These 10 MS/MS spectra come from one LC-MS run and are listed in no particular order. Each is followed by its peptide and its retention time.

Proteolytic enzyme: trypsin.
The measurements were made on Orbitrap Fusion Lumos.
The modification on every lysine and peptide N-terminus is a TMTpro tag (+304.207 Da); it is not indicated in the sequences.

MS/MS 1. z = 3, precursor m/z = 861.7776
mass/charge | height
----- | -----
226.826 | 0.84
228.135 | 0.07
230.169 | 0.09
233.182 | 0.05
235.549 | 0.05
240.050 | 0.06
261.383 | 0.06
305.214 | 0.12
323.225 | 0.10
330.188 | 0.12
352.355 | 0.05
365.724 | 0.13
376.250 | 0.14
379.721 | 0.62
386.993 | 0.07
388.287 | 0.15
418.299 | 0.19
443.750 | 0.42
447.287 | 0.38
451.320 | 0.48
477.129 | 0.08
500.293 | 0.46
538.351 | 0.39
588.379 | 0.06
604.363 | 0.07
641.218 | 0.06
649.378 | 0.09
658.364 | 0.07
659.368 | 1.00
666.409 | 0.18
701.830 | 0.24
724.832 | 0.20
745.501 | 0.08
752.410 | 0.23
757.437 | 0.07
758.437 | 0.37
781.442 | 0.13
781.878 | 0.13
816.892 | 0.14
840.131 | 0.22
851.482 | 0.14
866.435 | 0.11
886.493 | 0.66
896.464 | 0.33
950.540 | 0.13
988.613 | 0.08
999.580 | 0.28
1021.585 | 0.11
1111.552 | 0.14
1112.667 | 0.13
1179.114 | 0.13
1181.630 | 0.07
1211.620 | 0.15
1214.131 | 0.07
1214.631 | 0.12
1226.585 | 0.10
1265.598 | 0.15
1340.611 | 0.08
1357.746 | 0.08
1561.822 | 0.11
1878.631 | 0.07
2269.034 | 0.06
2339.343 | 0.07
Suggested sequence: AAPDVQLLMNDSQN[Deamidated]DQSK
Reliability: 98%
Assigned peaks: int. VQ at 228.135, intact tag at 305.214, b1 at 376.250, b2 at 447.287, y1 at 451.320, y2 at 538.351, y3-NH3 at 649.378, b4 at 659.368, y3 at 666.409, b5 at 758.437, y4 at 781.442, b6 at 886.493, y5 at 896.464, b7 at 999.580, y7 at 1111.552, b8 at 1112.667, y8 at 1226.585, y9 at 1340.611, b10 at 1357.746
RT (min): 71.8

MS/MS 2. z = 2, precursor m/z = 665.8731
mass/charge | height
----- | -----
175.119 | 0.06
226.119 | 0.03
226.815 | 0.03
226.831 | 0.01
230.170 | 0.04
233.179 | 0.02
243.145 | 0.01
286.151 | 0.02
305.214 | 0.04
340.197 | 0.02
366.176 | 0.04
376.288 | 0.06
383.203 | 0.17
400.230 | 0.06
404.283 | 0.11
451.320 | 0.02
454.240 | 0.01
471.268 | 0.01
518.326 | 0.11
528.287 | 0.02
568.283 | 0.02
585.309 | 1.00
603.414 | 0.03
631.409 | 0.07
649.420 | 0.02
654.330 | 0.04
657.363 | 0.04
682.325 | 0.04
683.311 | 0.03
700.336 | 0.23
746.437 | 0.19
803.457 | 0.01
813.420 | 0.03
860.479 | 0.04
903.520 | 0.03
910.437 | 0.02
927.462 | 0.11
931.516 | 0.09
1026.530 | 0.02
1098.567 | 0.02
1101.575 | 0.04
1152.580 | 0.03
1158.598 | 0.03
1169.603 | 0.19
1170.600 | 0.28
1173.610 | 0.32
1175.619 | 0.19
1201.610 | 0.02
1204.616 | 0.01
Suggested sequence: VNIN[Deamidated]GGAPQR
Reliability: 99%
Assigned peaks: y1 at 175.119, int. PQ at 226.119, y2-NH3 at 286.151, intact tag at 305.214, a1 at 376.288, y3-NH3 at 383.203, y3 at 400.230, b1 at 404.283, y4-NH3 at 454.240, y4 at 471.268, b2 at 518.326, y5 at 528.287, y6-NH3 at 568.283, y6 at 585.309, a3 at 603.414, b3 at 631.409, precursor-NH3 2+ at 657.363, y7-NH3 at 683.311, y7 at 700.336, b4 at 746.437, b5 at 803.457, y8 at 813.420, b6 at 860.479, a7 at 903.520, y9-NH3 at 910.437, y9 at 927.462, b7 at 931.516
RT (min): 41.9

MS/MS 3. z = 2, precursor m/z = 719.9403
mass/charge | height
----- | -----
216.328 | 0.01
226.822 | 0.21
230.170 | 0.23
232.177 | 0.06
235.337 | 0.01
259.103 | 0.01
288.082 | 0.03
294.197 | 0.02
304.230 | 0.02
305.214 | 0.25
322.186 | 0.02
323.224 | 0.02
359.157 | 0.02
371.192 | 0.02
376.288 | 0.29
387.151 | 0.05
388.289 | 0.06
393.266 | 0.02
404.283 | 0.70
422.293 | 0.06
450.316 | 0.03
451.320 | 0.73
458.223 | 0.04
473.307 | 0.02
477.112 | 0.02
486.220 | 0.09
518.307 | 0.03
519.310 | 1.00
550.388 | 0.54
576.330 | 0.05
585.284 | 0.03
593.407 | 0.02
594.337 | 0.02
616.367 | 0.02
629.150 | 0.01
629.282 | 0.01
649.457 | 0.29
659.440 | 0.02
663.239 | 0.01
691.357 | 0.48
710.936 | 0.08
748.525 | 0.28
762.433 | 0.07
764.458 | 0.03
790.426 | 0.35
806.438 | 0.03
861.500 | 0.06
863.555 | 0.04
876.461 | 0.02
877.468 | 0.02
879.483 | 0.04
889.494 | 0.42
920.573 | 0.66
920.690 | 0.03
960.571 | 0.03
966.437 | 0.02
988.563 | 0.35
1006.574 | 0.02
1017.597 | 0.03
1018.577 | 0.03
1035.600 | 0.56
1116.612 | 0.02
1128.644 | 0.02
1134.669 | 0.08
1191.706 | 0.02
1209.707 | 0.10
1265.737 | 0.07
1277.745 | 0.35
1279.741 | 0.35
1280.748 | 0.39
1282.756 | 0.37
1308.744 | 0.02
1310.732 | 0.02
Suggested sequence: VN[Deamidated]GDVVVK
Reliability: 99%
Assigned peaks: int. N[Deamidated]GD at 288.082, intact tag at 305.214, int. GDVV at 371.192, a1 at 376.288, int. N[Deamidated]GDV at 387.151, b1 at 404.283, y1 at 451.320, y7 2+ at 518.307, b2 at 519.310, y2 at 550.388, b3 at 576.330, y3 at 649.457, b4 at 691.357, precursor-H2O 2+ at 710.936, y4 at 748.525, a5 at 762.433, b5 at 790.426, a6 at 861.500, y5 at 863.555, b6 at 889.494, y6 at 920.573, a7 at 960.571, b7 at 988.563, y7-H2O at 1017.597, y7-NH3 at 1018.577, y7 at 1035.600
RT (min): 56.2

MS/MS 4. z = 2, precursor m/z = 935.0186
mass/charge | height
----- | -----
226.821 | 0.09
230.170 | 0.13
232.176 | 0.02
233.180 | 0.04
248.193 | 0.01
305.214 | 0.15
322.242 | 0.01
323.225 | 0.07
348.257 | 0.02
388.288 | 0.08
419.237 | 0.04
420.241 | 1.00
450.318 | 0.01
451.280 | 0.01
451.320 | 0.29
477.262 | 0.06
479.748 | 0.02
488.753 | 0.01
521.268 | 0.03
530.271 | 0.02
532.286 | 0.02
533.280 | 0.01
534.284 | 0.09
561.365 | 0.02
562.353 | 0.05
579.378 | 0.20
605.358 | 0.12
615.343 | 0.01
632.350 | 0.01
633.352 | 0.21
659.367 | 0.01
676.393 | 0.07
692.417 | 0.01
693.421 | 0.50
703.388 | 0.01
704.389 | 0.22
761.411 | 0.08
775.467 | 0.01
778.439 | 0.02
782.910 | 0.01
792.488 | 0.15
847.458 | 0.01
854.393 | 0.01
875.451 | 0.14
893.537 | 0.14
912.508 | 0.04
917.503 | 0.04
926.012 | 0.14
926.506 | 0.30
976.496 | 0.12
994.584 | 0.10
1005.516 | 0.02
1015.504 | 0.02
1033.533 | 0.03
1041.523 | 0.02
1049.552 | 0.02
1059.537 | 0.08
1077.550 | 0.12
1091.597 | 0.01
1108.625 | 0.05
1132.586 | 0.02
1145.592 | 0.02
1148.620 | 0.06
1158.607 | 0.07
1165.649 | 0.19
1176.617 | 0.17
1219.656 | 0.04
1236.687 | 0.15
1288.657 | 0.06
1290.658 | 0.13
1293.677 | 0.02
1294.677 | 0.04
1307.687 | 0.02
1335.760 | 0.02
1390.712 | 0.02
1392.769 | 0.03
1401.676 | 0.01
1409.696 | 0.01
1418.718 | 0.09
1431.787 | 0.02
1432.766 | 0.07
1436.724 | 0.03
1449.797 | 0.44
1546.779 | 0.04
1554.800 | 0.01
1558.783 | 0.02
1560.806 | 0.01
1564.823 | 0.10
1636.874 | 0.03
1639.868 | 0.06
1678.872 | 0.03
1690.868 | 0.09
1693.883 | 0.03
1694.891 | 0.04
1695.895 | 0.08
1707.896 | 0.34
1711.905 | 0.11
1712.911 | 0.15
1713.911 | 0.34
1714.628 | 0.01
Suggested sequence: N[Deamidated]GGVAGNTTVNQK
Reliability: 99%
Assigned peaks: intact tag at 305.214, b1 at 420.241, y1 at 451.320, b2 at 477.262, b3 at 534.284, y2-H2O at 561.365, y2-NH3 at 562.353, y2 at 579.378, a4 at 605.358, b4-H2O at 615.343, b4 at 633.352, y3-NH3 at 676.393, y3 at 693.421, b5 at 704.389, b6 at 761.411, y4-NH3 at 775.467, y4 at 792.488, a7 at 847.458, b7 at 875.451, y5 at 893.537, precursor-H2O 2+ at 926.012, precursor-NH3 2+ at 926.506, b8 at 976.496, y6 at 994.584, a9 at 1049.552, b9-H2O at 1059.537, b9 at 1077.550, y7-NH3 at 1091.597, y7 at 1108.625, y8-NH3 at 1148.620, b10-H2O at 1158.607, y8 at 1165.649, b10 at 1176.617, y9-NH3 at 1219.656, y9 at 1236.687, b11 at 1290.658, y10 at 1335.760, y11 at 1392.769, b12 at 1418.718, y12-H2O at 1431.787, y12-NH3 at 1432.766, y12 at 1449.797
RT (min): 40.8

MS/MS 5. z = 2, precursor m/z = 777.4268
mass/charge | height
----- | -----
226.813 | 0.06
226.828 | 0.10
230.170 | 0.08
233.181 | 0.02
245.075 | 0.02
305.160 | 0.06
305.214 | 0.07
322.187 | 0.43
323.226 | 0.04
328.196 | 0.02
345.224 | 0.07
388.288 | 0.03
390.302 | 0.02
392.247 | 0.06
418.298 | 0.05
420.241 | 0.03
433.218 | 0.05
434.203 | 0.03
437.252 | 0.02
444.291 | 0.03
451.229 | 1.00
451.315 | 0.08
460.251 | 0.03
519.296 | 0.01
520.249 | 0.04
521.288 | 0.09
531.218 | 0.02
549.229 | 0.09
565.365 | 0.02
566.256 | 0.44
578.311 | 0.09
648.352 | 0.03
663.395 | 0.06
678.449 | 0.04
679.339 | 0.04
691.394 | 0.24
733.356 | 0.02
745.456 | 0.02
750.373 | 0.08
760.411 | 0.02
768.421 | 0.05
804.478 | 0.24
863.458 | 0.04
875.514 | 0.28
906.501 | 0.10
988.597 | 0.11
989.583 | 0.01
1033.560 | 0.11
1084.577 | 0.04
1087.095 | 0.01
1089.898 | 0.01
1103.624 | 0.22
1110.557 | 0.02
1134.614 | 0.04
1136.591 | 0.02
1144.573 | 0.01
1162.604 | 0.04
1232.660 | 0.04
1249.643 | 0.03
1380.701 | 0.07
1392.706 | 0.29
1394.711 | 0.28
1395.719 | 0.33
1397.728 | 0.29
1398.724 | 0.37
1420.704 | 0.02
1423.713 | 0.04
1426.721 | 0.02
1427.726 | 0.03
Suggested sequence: SEGLIAIN[Deamidated]EFR
Reliability: 99%
Assigned peaks: int. N[Deamidated]E at 245.075, y2-NH3 at 305.160, intact tag at 305.214, y2 at 322.187, b1 at 392.247, y3-H2O at 433.218, y3-NH3 at 434.203, y3 at 451.229, b2 at 521.288, y4-NH3 at 549.229, y4 at 566.256, b3 at 578.311, a4 at 663.395, y5 at 679.339, b4 at 691.394, y6-NH3 at 733.356, y6 at 750.373, precursor-H2O 2+ at 768.421, b5 at 804.478, y7 at 863.458, b6 at 875.514, b7 at 988.597, y9 at 1033.560, b8 at 1103.624, y10 at 1162.604, b9 at 1232.660
RT (min): 72.6

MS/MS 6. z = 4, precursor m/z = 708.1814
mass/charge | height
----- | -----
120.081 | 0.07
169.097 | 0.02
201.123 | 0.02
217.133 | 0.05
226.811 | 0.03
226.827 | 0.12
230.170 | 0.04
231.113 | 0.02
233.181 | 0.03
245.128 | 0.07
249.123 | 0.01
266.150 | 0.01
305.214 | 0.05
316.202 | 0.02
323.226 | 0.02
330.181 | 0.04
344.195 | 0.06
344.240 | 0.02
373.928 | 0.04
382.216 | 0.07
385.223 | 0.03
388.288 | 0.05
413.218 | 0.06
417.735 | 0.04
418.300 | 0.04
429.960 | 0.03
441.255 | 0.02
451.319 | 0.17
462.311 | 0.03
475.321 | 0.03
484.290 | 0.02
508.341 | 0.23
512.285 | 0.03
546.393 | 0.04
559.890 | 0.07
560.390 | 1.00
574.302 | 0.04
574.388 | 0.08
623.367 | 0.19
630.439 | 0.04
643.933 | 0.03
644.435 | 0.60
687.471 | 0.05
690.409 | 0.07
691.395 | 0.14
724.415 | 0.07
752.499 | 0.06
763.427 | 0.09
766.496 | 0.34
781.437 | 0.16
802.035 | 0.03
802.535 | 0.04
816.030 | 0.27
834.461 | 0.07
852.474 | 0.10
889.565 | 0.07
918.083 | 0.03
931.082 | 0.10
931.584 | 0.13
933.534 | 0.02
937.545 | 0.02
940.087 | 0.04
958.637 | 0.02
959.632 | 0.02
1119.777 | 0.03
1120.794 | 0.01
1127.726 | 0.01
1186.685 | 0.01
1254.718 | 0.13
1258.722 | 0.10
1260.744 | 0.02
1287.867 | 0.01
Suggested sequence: LGVLKPAPFVFTVAGTN[Deamidated]GK
Reliability: 99%
Assigned peaks: imm F at 120.081, int. PA at 169.097, int. TV at 201.123, int. PF-CO at 217.133, int. FT-H2O at 231.113, int. PF at 245.128, int. FT at 249.123, int. PAP at 266.150, intact tag at 305.214, int. PFV at 344.195, y5-H2O 2+ at 382.216, int. PAPF at 413.218, y6-H2O 2+ at 417.735, b1 at 418.300, y1 at 451.319, b2 at 475.321, y2 at 508.341, int. PAPFV at 512.285, a3 at 546.393, b5 2+ at 560.390, b3 at 574.388, y3 at 623.367, b7 2+ at 644.435, b4 at 687.471, y4 at 724.415, y5-H2O at 763.427, b9 2+ at 766.496, y5 at 781.437, b10 2+ at 816.030, y6-H2O at 834.461, y6 at 852.474, b11 2+ at 889.565, b12-H2O 2+ at 931.082, b12-H2O 2+ isotope at 931.584, y7-H2O at 933.534, b12 2+ at 940.087, b5 at 1119.777, b7 at 1287.867
RT (min): 87.7

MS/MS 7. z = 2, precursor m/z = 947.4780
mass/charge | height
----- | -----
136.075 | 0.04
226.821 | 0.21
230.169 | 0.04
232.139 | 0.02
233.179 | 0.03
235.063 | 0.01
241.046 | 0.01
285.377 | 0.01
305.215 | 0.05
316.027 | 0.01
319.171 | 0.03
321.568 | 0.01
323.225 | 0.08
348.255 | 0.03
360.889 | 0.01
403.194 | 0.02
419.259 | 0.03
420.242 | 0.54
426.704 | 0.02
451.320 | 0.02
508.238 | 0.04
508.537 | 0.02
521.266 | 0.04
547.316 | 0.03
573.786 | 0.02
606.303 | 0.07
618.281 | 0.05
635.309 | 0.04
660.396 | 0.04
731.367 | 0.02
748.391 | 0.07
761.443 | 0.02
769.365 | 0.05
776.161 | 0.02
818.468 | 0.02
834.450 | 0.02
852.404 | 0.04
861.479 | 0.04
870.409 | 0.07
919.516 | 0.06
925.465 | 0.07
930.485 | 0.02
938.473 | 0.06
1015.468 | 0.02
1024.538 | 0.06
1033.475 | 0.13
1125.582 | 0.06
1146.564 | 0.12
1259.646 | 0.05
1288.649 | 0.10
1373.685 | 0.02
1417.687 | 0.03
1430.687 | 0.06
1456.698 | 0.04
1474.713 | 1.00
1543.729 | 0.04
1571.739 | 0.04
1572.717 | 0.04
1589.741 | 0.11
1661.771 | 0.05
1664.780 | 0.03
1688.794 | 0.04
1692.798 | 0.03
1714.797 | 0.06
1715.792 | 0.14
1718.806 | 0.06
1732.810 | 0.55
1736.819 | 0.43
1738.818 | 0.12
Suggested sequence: N[Deamidated]GEYTYIINTTSGR
Reliability: 99%
Assigned peaks: imm Y at 136.075, y2 at 232.139, intact tag at 305.215, y3 at 319.171, y4-NH3 at 403.194, b1 at 420.242, y5 at 521.266, b3 at 606.303, y6-NH3 at 618.281, y6 at 635.309, y7-NH3 at 731.367, y7 at 748.391, b4 at 769.365, b5-H2O at 852.404, y8 at 861.479, b5 at 870.409, precursor-H2O 2+ at 938.473, b6-H2O at 1015.468, y9 at 1024.538, b6 at 1033.475, y10 at 1125.582, b7 at 1146.564, b8 at 1259.646, y11 at 1288.649, b9 at 1373.685, y12 at 1417.687, y13-H2O at 1456.698
RT (min): 63.6

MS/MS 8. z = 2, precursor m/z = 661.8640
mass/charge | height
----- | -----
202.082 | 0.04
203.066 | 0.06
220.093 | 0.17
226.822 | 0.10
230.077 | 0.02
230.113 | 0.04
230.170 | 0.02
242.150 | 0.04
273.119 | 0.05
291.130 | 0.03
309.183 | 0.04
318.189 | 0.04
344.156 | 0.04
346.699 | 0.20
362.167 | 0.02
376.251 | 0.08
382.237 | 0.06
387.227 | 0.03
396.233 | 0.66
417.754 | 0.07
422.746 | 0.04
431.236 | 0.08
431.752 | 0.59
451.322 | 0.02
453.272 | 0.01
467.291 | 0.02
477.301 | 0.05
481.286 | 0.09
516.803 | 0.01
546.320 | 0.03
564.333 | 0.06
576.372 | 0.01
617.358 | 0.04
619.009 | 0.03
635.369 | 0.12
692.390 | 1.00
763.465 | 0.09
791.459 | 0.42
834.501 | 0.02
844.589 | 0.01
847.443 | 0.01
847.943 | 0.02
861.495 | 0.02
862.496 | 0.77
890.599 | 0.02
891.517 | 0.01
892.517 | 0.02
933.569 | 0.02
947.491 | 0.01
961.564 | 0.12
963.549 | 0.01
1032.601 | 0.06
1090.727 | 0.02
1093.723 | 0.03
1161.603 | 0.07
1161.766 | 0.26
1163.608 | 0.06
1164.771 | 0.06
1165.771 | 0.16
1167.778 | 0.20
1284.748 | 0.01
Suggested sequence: ATSAGVAVAASN
Reliability: 99%
Assigned peaks: y2-H2O at 202.082, y2-NH3 at 203.066, y2 at 220.093, int. AAS at 230.113, int. AVA at 242.150, y3-H2O at 273.119, y3 at 291.130, y4-H2O at 344.156, y4 at 362.167, b1 at 376.251, b2 at 477.301, b3-H2O at 546.320, b3 at 564.333, b4-H2O at 617.358, b4 at 635.369, b5 at 692.390, a6 at 763.465, b6 at 791.459, a7 at 834.501, b7 at 862.496, a8 at 933.569, b8 at 961.564, b9 at 1032.601
RT (min): 43.3

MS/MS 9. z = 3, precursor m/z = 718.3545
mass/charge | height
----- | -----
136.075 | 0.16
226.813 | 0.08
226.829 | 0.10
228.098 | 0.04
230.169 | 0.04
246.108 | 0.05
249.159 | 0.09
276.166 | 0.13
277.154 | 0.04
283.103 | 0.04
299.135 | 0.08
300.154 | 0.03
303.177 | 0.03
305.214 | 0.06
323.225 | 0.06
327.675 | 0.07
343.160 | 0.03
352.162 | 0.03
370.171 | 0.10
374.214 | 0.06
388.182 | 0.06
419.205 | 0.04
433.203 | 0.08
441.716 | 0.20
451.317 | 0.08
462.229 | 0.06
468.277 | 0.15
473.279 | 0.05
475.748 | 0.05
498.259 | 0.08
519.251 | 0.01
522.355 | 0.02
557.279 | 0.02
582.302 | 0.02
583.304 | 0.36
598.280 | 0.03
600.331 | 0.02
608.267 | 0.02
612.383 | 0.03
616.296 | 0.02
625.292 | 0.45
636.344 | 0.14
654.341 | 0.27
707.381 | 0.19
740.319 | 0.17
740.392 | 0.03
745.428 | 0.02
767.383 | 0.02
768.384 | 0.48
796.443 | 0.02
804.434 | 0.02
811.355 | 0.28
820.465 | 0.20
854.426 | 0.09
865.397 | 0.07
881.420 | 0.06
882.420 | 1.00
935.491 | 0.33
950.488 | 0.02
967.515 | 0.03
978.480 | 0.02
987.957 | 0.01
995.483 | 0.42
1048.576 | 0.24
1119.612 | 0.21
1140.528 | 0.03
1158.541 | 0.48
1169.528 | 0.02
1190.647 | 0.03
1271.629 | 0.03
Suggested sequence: YDANNIYLAAN[Deamidated]YGETR
Reliability: 99%
Assigned peaks: imm Y at 136.075, int. IY-CO at 249.159, y2 at 276.166, int. IY at 277.154, intact tag at 305.214, y3-NH3 at 388.182, y4 at 462.229, b1 at 468.277, b2 at 583.304, y5-NH3 at 608.267, y5 at 625.292, b3 at 654.341, y6 at 740.319, a4 at 740.392, b4 at 768.384, y7 at 811.355, a5 at 854.426, b5-NH3 at 865.397, b5 at 882.420, b6-NH3 at 978.480, y9 at 995.483, y10-H2O at 1140.528, y10 at 1158.541, y11 at 1271.629
RT (min): 67.0

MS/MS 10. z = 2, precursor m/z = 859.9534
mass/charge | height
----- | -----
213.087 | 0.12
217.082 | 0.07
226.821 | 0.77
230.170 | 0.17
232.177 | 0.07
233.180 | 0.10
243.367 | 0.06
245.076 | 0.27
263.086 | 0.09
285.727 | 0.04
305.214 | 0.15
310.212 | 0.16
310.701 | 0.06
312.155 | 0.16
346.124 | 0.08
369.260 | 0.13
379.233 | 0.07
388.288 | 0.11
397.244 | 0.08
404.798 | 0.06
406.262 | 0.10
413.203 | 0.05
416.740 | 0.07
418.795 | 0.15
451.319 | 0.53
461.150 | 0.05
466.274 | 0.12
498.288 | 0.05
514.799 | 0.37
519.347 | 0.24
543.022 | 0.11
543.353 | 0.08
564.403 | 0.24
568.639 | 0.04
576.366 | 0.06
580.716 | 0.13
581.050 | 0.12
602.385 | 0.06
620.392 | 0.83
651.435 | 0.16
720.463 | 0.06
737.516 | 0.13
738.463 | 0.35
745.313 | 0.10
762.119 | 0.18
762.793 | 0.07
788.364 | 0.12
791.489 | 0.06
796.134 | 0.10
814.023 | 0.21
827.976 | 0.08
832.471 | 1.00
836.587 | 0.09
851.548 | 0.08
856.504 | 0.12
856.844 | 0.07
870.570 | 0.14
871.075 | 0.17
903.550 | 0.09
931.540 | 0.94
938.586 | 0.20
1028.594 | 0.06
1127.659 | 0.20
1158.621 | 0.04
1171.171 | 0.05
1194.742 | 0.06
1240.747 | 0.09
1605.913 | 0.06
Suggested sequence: TLTPDVPVLSEED
Reliability: 99%
Assigned peaks: y2-H2O at 245.076, y2 at 263.086, intact tag at 305.214, int. PVL at 310.212, int. PDV at 312.155, int. SEE at 346.124, int. PVLS at 397.244, b1 at 406.262, int. TPDV at 413.203, y4-H2O at 461.150, b2 at 519.347, b3-H2O at 602.385, b3 at 620.392, y7 at 788.364, b5 at 832.471, a6 at 903.550, b6 at 931.540, b7 at 1028.594, b8 at 1127.659, b9 at 1240.747
RT (min): 79.7